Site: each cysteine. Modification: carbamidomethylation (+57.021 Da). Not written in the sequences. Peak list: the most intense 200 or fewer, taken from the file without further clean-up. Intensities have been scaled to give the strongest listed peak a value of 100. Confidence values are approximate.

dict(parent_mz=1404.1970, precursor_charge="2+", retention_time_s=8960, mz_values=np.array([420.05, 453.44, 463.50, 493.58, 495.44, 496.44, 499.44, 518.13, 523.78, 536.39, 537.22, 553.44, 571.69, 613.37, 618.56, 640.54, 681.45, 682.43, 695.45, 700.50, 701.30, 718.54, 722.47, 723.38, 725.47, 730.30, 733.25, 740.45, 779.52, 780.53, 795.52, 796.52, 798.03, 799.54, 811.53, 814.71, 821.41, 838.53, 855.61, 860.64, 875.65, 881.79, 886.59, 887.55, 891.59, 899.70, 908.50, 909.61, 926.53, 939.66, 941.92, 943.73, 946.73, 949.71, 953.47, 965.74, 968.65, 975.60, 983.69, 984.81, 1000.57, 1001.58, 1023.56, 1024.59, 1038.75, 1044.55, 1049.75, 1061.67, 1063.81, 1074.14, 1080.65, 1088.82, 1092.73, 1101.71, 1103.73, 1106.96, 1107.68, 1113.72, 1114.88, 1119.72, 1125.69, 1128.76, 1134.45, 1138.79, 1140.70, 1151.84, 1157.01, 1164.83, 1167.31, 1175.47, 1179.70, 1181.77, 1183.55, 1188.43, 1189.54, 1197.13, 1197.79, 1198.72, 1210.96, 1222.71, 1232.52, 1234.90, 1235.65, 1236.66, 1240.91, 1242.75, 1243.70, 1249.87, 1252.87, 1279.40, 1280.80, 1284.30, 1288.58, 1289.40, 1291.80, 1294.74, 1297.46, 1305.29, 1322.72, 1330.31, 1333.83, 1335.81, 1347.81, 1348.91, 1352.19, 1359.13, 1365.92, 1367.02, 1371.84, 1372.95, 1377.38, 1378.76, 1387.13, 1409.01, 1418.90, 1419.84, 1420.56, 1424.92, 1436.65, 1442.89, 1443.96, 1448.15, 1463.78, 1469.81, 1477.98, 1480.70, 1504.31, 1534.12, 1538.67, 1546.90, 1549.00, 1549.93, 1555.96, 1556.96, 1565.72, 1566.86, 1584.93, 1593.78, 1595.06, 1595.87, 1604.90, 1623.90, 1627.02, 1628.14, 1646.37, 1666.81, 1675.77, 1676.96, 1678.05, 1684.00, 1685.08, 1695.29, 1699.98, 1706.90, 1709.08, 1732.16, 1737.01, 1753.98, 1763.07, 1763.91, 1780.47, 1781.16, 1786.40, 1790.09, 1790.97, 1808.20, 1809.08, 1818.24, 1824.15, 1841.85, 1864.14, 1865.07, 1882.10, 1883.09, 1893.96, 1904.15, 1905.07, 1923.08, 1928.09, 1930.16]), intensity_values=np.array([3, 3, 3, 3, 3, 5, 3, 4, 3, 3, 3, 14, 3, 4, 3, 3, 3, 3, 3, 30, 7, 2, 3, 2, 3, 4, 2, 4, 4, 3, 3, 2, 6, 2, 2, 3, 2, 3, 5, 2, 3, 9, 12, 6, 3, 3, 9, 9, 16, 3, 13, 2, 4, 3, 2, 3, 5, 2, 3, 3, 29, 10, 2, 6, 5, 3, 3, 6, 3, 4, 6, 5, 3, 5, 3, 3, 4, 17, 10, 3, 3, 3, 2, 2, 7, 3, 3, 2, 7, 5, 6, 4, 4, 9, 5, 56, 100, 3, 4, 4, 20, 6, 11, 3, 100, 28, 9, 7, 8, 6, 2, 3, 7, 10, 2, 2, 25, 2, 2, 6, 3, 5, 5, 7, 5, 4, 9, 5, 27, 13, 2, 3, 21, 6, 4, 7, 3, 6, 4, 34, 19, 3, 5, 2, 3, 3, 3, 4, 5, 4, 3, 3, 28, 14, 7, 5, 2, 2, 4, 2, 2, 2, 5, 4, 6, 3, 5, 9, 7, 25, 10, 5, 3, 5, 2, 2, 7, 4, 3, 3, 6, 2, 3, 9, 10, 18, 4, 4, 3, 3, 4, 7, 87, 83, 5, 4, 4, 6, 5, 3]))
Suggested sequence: TLLSPNGGGEPTGALAEEINSVFGSFDK [99%]
PTMs: none; Monoisotopic mass: 2806.3661 Da; Precursor mass error: +4.7 ppm; Share of listed intensity explained: 56%; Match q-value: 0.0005; Protein match: Superoxide dismutase [Mn] (sodA, P54375); Location: 87-114; Organism: Bacillus subtilis; Cleavage: one end was not made by the enzyme; Residues the ladder does not order: T1-L2, P5-G8, G9-E10, P11-T12, S25-K28
Peak labels:
* 1240.91 = y25^2
* 1882.10 = y18
* 1883.09 = y18 13C
* 1197.13 = y24^2
* 1442.89 = y13
* 700.50 = y6
* 1000.57 = y9
* 1242.75 = y11
* 1555.96 = y14
* 1371.84 = y12
* 1684.00 = y16
* 1297.46 = y26^2
* 1443.96 = y13 13C
* 1808.20 = b19
* 1113.72 = y10
* 926.53 = b10
* 553.44 = y5
* 1556.96 = y14 13C
* 1372.95 = y12 13C
* 941.92 = y18^2
* 886.59 = y8
* 1235.65 = b14-NH3
* 1790.97 = b19-H2O 13C
* 1685.08 = y16 13C
* 1114.88 = y10 13C
* 1001.58 = y9 13C
* 1790.09 = b19-H2O
* 909.61 = b10-NH3
* 1243.70 = y11 13C
* 1676.96 = b18-H2O
* 1365.92 = b15
* 908.50 = b10-H2O
* 1188.43 = y24-H2O^2
* 1252.87 = b14
* 1865.07 = y18-NH3
* 1419.84 = b16-NH3
* 887.55 = y8 13C
* 1367.02 = b15 13C
* 1347.81 = b15-H2O
* 496.44 = y4
* 1627.02 = y15
* 1418.90 = b16-H2O
* 1904.15 = b20-H2O
* 1628.14 = y15 13C
* 1181.77 = b13
* 740.45 = b8
* 779.52 = b9-H2O
* 1107.68 = b12-NH3
* 1809.08 = b19 13C
* 536.39 = y5-NH3
* 1236.66 = b14-NH3 13C
* 799.54 = y7

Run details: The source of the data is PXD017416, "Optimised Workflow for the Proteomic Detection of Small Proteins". The sample analysed here came from Bacillus subtilis subsp. subtilis str. 168. Sample conditions: strain: 168 trp+; material: cells; extract: trypsin digest; method: LTQ Orbitrap Elite, CID. Proteins were proteolysed with trypsin. Precursor fragmentation: CID. MS2 resolution: low (0.5 m/z tolerance).